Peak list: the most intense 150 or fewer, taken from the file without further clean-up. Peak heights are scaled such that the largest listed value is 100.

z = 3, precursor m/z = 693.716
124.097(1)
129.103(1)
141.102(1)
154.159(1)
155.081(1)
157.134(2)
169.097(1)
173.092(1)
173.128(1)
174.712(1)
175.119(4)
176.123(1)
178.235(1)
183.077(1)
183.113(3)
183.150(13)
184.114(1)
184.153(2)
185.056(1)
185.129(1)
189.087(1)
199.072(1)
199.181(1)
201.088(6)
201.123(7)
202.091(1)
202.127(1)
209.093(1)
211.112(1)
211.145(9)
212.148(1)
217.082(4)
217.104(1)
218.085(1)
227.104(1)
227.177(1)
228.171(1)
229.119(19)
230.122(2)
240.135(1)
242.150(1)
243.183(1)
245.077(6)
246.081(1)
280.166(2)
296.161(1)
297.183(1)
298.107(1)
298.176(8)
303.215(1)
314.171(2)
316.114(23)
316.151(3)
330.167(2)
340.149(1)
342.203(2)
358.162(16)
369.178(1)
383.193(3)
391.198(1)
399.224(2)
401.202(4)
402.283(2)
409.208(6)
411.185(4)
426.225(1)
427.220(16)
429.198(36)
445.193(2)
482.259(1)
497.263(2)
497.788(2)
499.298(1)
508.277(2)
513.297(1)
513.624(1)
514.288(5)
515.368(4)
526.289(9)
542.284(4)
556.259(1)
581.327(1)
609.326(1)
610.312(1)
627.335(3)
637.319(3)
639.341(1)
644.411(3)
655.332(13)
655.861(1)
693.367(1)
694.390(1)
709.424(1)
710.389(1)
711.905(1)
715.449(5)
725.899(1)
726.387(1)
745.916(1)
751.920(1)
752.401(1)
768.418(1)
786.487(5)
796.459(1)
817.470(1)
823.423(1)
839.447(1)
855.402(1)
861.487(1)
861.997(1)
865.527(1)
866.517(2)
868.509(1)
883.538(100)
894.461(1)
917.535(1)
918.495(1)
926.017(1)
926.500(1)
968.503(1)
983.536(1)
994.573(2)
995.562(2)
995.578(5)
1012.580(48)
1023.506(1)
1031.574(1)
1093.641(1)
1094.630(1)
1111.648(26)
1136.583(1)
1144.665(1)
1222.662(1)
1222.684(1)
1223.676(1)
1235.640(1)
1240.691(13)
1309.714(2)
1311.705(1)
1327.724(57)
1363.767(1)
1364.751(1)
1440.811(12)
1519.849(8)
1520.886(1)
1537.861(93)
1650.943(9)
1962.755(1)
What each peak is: 175.12 = y1 +R, 303.22 = y2 +K, 402.28 = y3 +V, 515.37 = y4 +I, 644.41 = y5 +E, 715.45 = y6 +A, 786.49 = y7 +A, 883.54 = y8 +P, 1012.58 = y9 +E, 1111.65 = y10 +V, 1240.69 = y11 +E, 1327.72 = y12 +S, 1440.81 = y13 +L, 1537.86 = y14 +P, 1650.94 = y15 +I, 926.02 = y17^2 +EA, 983.54 = y18^2 +D, 229.12 = b2 +LD, 358.16 = b3 +E, 429.20 = b4 +A, 542.28 = b5 +I, 639.34 = b6 +P, 839.45 = b8 +LS, 968.50 = b9 +E, 865.53 = y8-H2O, 866.52 = y8-NH3, 994.57 = y9-H2O, 995.56 = y9-NH3, 497.79 = y9-H2O^2, 1093.64 = y10-H2O, 1094.63 = y10-NH3, 1222.68 = y11-H2O, 1223.68 = y11-NH3, 1309.71 = y12-H2O, 711.91 = y13-H2O^2, 1519.85 = y14-H2O, 817.47 = y15-NH3^2, 340.15 = b3-H2O, 411.19 = b4-H2O, 201.12 = a2, 330.17 = a3, 401.20 = a4, 514.29 = a5, 141.10 = int(PA-CO), 157.13 = int(AI-CO), 169.10 = int(PA), 173.09 = int(EA-CO), 183.08 = int(EA-H2O), 183.15 = int(IP-CO), 185.13 = int(AI), 189.09 = int(SE-CO), 199.07 = int(SE-H2O), 201.09 = int(EA), 209.09 = int(EP-H2O), 211.15 = int(IP), 217.08 = int(SE), 227.10 = int(EP), 228.17 = int(VK), 240.14 = int(PAA), 245.08 = int(DE), 280.17 = int(PLS-H2O), 296.16 = int(EAI-H2O), 298.18 = int(PLS), 314.17 = int(EAI), 316.11 = int(DEA), 316.15 = int(SEV), 342.20 = int(EIV), 369.18 = int(EPAA), 427.22 = int(PLSE), 445.19 = int(SEVE), 482.26 = int(PAAEI), 526.29 = int(PLSEV), 581.33 = int(PAAEIV), 655.33 = int(PLSEVE), 176.12 = y1 iso1, 184.15 = int(IP-CO) iso1, 202.09 = int(EA) iso1, 202.13 = a2 iso1, 212.15 = int(IP) iso1, 218.09 = int(SE) iso1, 230.12 = b2 iso1, 246.08 = int(DE) iso1
Suggested sequence: LDEAIPLSEVEPAAEIVKR
Reliability: firm
Molecular formula: C92H155N23O31 | Calculated mass: 2078.1259 Da | Intensity explained: 92% | Backbone bonds with an ion: 18 of 18 | Observed mass: 2078.126 Da | Residues the ladder does not order: none

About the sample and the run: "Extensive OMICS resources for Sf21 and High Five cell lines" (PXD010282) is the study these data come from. Species in the dataset: Spodoptera frugiperda and Trichoplusia ni. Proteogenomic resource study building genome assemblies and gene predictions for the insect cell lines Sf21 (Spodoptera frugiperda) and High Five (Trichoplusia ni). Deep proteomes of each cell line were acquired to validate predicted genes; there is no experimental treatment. Sample details: strain: High Five; material: cells; extract: tryptic peptides, high pH reversed-phase prefractionated; method: MaxQuant Andromeda peak list, HCD FTMS. Protease: trypsin. The peak lists were processed by MaxQuant, which moves fragments of known charge to their 1+ m/z.